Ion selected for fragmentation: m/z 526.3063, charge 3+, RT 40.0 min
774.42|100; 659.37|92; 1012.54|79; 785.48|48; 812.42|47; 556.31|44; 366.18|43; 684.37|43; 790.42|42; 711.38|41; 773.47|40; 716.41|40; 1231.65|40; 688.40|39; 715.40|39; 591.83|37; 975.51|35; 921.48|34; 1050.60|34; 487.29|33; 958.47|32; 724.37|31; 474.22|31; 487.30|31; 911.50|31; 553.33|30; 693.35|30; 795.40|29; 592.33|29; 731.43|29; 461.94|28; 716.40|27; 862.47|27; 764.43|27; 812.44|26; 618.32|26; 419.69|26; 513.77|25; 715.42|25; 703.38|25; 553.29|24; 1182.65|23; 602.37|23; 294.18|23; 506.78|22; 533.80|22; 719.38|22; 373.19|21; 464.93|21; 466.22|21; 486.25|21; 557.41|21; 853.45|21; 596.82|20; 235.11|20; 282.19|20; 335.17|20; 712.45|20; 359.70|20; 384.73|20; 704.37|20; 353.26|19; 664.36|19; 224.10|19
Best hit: AIPLAVTVTAHDLQK (good, 90%)
Mods: none
Molecular formula: C71H121N19O21
Calculated mass: 1575.8984 Da
Mass error: -0.9 ppm
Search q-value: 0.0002
Source protein: Penicillin-binding protein (D1632_10505, A0A3M7LD58)
Protein positions: 214-228
Protein's organism: Chryseobacterium nematophagum
Ion assignments:
464.93 → y13(3+)
486.25 → y4-NH3
506.78 → y9(2+)
556.31 → y10(2+)
591.83 → y11(2+)
711.38 → y6
795.40 → y7-NH3
812.42 → y7
911.50 → y8
1012.54 → y9
1182.65 → y11

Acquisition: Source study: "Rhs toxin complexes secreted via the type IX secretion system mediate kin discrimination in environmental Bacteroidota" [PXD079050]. Sampled organism(s): Chryseobacterium nematophagum. Sample details: material: culture supernatant (secreted proteins); genotype: wild type; time: overnight culture; extract: TCA precipitation. Proteins were cut into peptides with trypsin. Run on timsTOF HT.